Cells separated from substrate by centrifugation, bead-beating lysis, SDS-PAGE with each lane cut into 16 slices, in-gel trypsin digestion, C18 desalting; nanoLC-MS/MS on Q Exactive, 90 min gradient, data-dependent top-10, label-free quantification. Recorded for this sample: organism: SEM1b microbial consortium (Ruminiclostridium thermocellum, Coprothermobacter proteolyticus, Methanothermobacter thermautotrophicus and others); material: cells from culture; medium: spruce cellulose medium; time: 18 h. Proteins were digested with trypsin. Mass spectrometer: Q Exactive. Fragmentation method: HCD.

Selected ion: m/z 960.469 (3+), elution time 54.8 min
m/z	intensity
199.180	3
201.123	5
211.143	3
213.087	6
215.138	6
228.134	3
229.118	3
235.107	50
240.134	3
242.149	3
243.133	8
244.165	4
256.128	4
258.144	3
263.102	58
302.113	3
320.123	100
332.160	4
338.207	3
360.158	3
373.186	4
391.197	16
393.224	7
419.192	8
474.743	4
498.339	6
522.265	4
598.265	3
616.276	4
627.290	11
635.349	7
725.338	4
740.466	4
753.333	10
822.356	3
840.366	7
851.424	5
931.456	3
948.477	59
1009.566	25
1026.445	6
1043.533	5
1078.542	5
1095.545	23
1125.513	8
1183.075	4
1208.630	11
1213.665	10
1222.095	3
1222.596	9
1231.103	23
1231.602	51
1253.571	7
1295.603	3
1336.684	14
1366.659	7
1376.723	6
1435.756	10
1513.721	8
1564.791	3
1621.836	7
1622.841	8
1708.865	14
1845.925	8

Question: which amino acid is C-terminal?
The residue is arginine (R).

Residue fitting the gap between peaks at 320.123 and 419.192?
Between the peaks lies a gap of 99.069, matching valine (V), for which the residue mass is 99.068.

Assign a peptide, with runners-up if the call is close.
DFGVPASGTMAHSWVQLFPSELEAFR
Reliability: very strong, 99%

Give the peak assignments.
mz,ion
215.138,int. EL-CO
228.134,int. VQ
235.107,a2
242.149,int. QL
243.133,int. EL
256.128,int. PAS
263.102,b2
302.113,b3-H2O
320.123,b3
332.160,int. FPS
373.186,int. SWV
391.197,a4
393.224,y3
419.192,b4
474.743,y8++
522.265,y4
635.349,y5
851.424,y7
931.456,y8-NH3
948.477,y8
1095.545,y9
1208.630,y10
1222.095,y22-H2O++
1222.596,y22-NH3++
1231.103,y22++
1231.602,y22++ iso1
1336.684,y11
1435.756,y12
1621.836,y13
1622.841,y13 iso1
1708.865,y14
1845.925,y15

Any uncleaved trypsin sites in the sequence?
None were missed.

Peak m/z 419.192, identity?
Ion: b4. m/z: 419.192. Corresponds to the first 4 residues (DFGV), charge 1+.